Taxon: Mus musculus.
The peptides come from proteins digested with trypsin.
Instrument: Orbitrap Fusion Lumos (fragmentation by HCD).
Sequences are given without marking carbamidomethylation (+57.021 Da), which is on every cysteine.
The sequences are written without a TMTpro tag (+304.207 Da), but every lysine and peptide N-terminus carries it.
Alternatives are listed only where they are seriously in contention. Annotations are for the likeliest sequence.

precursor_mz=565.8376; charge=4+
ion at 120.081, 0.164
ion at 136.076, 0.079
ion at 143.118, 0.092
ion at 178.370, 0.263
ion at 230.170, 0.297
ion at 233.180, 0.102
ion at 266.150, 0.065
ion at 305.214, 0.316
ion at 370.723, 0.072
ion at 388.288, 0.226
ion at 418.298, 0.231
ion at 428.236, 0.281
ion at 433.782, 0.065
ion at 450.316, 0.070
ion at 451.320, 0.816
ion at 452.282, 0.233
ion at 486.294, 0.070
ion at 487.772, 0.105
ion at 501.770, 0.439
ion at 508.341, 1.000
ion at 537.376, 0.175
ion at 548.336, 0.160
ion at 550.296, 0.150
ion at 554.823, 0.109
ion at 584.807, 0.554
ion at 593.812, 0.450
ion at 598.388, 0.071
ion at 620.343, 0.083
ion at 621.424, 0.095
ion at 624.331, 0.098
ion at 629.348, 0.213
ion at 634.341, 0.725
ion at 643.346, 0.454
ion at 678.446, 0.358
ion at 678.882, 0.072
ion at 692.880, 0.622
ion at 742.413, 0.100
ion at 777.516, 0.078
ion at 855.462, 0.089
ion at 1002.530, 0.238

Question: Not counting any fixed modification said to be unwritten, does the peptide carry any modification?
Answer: No modification to report.

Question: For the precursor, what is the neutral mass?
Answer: 2259.321 Da; that is (m/z − 1.00728) times 4.

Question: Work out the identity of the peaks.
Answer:
451.32 y1
508.34 y2
621.42 y3
678.45 y4
777.52 y5
370.72 b4^2
855.46 b5
428.24 b5^2
1002.53 b6
501.77 b6^2
550.30 b7^2
593.81 b8^2
643.35 b9^2
692.88 b10^2
742.41 b11^2
584.81 b8-18^2
634.34 b9-18^2
120.08 immonium F
305.21 whole tag

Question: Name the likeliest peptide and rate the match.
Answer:
1. GLHQDFPSVVVVGLGK | 98%

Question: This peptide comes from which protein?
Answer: Cytosol aminopeptidase (Lap3, Q9CPY7), residues 88 to 103.

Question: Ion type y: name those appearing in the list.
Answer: y1, y2, y3, y4 and y5.